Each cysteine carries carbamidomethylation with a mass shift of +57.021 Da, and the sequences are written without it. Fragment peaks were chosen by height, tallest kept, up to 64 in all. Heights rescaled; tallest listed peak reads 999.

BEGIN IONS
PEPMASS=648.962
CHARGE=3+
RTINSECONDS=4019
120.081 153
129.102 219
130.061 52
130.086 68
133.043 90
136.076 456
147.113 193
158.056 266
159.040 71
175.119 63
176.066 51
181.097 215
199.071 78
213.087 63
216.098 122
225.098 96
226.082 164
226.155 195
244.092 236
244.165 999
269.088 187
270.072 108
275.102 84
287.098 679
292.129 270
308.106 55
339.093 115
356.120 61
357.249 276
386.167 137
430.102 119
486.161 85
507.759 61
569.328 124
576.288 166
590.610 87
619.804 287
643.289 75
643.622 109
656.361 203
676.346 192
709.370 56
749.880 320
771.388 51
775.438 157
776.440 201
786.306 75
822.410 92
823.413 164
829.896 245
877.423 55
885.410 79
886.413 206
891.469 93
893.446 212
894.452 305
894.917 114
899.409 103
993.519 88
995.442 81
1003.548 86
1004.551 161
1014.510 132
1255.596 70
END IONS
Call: [+43.0058]-NECFLSHKDDSPDLPK (fairly high, 85%)
Mods: carbamylation on the N-terminus
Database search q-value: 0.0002
From protein: Albumin (ALB, P02769)
Location: 123-138
Precursor neutral mass: 1943.864 Da
Stretches of unproven order: P12-D13
Fragment matches: 244.165 y2; 287.098 b2; 749.880 y13^2+; 619.804 y11^2+; 357.249 y3; 158.056 b1; 829.896 y14^2+; 129.102 y1-18; 886.413 y8; 656.361 y6; 226.155 y2-18; 147.113 y1; 676.346 y12^2+; 269.088 b2-18; 576.288 y10^2+; 120.081 imm F; 1014.510 y9; 569.328 y5; 430.102 b3-17; 643.622 precursor-17^3+ isotope; 270.072 b2-17; 225.098 internal SH; 133.043 imm C(cam); 885.410 y15-18^2+; 643.289 precursor-17^3+; 786.306 b13-17^2+; 130.086 y1-17; 213.087 internal PD; 507.759 y9^2+; 308.106 internal CF; 130.061 a1; 771.388 y7

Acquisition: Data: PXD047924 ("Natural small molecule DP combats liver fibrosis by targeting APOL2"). In terms of species, the sample is from Homo sapiens. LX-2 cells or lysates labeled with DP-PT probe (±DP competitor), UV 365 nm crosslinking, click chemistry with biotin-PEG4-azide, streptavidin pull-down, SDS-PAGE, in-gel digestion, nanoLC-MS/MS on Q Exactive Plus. Conditions of this sample: strain: LX-2; material: hepatic stellate cells (live-cell labeling); comparison: 20 µM DP-PT probe versus 20 µM DP-PT probe plus 100 µM DP. The digest was prepared with trypsin. How were the ions fragmented? By HCD.